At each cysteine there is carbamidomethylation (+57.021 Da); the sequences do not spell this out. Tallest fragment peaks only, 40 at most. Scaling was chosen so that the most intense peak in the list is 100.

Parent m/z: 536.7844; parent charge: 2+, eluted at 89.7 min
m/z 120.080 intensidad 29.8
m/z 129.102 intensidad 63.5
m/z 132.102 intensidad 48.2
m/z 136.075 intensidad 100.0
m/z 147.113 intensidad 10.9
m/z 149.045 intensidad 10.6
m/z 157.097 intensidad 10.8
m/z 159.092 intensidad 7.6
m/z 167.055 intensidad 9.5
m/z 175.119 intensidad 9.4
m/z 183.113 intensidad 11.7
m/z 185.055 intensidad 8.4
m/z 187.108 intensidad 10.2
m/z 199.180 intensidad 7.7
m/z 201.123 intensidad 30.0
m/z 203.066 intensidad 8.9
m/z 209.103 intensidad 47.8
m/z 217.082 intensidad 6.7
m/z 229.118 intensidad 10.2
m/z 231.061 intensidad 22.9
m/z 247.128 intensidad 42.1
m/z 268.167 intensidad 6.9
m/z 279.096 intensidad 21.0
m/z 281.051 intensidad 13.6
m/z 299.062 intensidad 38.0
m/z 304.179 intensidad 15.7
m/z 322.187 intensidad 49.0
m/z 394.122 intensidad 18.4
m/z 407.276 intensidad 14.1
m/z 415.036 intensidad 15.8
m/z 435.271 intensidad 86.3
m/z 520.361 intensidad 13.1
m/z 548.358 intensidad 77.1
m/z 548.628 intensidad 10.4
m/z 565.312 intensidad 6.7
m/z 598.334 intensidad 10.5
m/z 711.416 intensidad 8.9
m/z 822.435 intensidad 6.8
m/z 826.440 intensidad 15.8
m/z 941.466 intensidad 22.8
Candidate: HALIIYDDL
Confidence in the match: secure
Other contenders: none
Theoretical neutral mass: 1071.5601 Da
Share of listed intensity explained: 65%
Order taken from the database: H1-A2
Fragment matches: y1 (132.102); y2 (247.128); b2 (209.103); b3 (322.187); b4 (435.271); b5 (548.358); b6 (711.416); b7 (826.440); b8 (941.466); y2-H2O (229.118); b3-H2O (304.179); a4 (407.276); a5 (520.361); int DD-CO (203.066); int DD (231.061); int YD (279.096); int YDD (394.122); imm(Y) (136.075)

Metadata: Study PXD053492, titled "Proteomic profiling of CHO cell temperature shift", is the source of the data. Sample origin: Cricetulus griseus. Conditions of this sample: strain: CHO-K1 (monoclonal antibody producing); material: cells; medium: SFM-II; treatment: 37 °C (no shift). Digestion protease: trypsin. Mass spectrometer Orbitrap Eclipse, fragmentation HCD.